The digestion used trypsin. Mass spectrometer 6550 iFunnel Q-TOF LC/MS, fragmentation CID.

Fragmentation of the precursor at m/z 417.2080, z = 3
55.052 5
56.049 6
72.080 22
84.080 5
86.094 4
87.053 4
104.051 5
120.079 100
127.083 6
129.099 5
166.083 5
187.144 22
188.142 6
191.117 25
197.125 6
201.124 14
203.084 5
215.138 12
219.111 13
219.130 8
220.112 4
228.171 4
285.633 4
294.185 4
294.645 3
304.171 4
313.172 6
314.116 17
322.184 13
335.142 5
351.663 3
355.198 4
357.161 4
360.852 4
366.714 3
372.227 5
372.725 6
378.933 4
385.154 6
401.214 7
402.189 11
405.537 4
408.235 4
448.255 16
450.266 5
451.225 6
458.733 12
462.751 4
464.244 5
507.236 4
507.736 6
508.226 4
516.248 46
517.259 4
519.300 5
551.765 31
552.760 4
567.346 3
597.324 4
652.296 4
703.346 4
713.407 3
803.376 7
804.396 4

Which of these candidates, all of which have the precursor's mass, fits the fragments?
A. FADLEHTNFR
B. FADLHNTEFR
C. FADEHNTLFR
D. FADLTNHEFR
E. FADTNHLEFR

D

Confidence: 90%
Annotated peaks: 322.184 -> y2 +FR, 451.225 -> y3 +E, 294.645 -> y4 2+ +H, 351.663 -> y5 2+ +N, 803.376 -> y6 +T, 402.189 -> y6 2+, 458.733 -> y7 2+ +L, 516.248 -> y8 2+ +D, 551.765 -> y9 2+ +A, 219.111 -> b2 +FA, 304.171 -> y2-H2O, 507.236 -> y8-H2O 2+, 507.736 -> y8-NH3 2+, 191.117 -> a2, 187.144 -> internal-LT-CO, 197.125 -> internal-LT-H2O, 215.138 -> internal-LT, 86.094 -> Imm-L/I, 87.053 -> Imm-N, 120.079 -> Imm-F